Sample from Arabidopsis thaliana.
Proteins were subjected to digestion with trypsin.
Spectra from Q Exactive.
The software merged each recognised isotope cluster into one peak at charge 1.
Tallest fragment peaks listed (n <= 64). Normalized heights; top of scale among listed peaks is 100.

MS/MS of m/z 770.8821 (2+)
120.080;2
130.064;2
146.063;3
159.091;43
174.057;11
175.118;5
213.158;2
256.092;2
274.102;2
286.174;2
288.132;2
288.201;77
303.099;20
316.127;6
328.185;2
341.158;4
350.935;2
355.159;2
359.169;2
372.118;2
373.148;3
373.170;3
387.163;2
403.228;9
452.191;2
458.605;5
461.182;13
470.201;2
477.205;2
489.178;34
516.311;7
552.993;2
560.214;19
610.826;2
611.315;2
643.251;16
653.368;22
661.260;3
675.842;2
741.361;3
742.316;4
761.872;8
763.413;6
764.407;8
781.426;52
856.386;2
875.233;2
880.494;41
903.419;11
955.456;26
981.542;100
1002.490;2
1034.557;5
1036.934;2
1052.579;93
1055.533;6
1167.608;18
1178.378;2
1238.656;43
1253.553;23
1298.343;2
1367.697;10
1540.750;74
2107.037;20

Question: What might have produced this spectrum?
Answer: [Acetyl]-MEWATVQHLDLR - secure

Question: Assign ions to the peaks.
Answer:
y8 981.542
y9 1052.579
y2 288.201
parent 1540.750
y6 781.426
imm W 159.091
y10 1238.656
y7 880.494
b3 489.178
b10 1253.553
y5 653.368
b2 303.099
b4 560.214
b5-H2O 643.251
a3 461.182
b1 174.057
y11 1367.697
y3 403.228
y6-NH3 764.407
parent-H2O++ 761.872
y4 516.311
int EW 316.127
y6-H2O 763.413
y1 175.118
int WAT-H2O 341.158
b6-H2O 742.316
b5 661.260
a1 146.063
y10-NH3++ 611.315
int EWA 387.163
y11-NH3++ 675.842
int WAT 359.169
y10-H2O++ 610.826
int EW-CO 288.132

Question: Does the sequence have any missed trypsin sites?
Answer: Count: 0.

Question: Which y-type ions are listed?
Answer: y1, y2, y3, y4, y5, y6, y7, y8, y9, y10 and y11.

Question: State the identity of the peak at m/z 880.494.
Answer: For m/z 880.494, the assignment is y7: the last 7 residues (VQHLDLR), charge 1+.